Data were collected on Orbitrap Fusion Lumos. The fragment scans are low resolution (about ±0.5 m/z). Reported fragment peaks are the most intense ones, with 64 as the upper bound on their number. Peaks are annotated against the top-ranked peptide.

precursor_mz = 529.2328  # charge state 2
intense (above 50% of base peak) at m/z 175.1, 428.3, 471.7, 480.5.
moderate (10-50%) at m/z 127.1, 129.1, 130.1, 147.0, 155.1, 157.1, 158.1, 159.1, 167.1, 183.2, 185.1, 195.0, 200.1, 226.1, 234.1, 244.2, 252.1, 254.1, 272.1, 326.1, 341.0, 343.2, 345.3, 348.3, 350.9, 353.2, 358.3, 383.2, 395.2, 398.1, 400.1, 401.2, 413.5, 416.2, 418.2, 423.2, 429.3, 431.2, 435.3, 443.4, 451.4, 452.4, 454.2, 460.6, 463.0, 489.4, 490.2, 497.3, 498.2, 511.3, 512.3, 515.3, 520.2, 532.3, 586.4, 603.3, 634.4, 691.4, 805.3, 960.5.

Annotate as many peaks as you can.
- a(2), 127.1
- b(2), 155.1
- y(1)-H2O, 157.1
- y(1), 175.1
- b(3)-NH3, 252.1
- b(4), 326.1
- y(7)++, 395.2
- y(4), 428.3
- y(4) M+1, 429.3
- b(5), 463.0
- precursor-H3PO4++, 480.5
- y(5)-H3PO4, 497.3
- precursor-H2O++, 520.2
- b(6)-H3PO4, 532.3
- y(6)-H3PO4, 634.4
- y(7)-H3PO4, 691.4
- y(8)-H3PO4, 805.3

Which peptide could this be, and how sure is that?
GPNGHS[Phospho]PGVR
Probability correct: 99%

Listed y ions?
y1, y4 and y7.

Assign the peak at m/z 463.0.
The peak at m/z 463.0 belongs to b(5), i.e. the first 5 residues (GPNGH), charge 1+.

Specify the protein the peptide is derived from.
Zinc finger FYVE domain-containing protein 1 (Zfyve1, Q810J8), residues 76 to 85.

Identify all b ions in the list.
b2, b4 and b5.